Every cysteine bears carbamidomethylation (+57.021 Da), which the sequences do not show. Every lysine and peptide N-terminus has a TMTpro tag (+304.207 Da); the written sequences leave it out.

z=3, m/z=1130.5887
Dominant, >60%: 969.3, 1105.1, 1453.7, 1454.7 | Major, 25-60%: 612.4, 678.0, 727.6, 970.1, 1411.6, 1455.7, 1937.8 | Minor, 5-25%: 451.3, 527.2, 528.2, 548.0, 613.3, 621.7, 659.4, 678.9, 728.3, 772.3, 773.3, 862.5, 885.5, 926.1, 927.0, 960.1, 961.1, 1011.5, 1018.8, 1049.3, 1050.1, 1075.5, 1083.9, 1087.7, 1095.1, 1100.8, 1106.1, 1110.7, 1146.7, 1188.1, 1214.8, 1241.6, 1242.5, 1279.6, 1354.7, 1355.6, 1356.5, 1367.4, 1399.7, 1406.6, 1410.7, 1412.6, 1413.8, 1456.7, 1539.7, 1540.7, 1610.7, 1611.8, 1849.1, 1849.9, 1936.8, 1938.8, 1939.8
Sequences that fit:
1. VMSEM[Oxidation]LTELVPTQAEPADLELLQELNR: tentative
2. VM[Oxidation]SEMLTELVPTQAEPADLELLQELNR: tentative
These differ only in where the modification sits.
Protein match: Target of Myb1 membrane trafficking protein (TOM1, O60784) | Protein positions: 233-259 | Neutral mass: 3388.744 Da
Annotated peaks under the best match: 621.7 (y10^2+ or b8^2+); 659.4 (y5); 678.0 (b9^2+); 727.6 (b10^2+); 772.3 (y6); 885.5 (y7); 926.1 (b14^2+); 960.1 (y17-18^2+); 969.3 (y17^2+); 1011.5 (b6); 1018.8 (y18^2+); 1075.5 (y19^2+); 1110.7 (y9-17); 1241.6 (b8); 1354.7 (b9); 1355.6 (b9 isotope); 1410.7 (y12); 1453.7 (b10); 1539.7 (y13); 1540.7 (y13 isotope); 1610.7 (y14); 1611.8 (y14 isotope); 1936.8 (y17)

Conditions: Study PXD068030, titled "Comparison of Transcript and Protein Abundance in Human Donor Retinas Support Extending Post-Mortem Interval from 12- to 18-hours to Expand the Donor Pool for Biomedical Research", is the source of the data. Organism of origin: Homo sapiens. Recorded for this sample: material: retina (macular punch inferior to fovea); mixed in multiplex: post-mortem interval 12 h and 18 h, 7 donors; fraction: high pH fraction 24% acetonitrile. Digestion of the proteins employed trypsin. Mass spectrometer Orbitrap Eclipse, fragmentation CID. Low-resolution MS/MS; allow 0.5 m/z on fragment masses.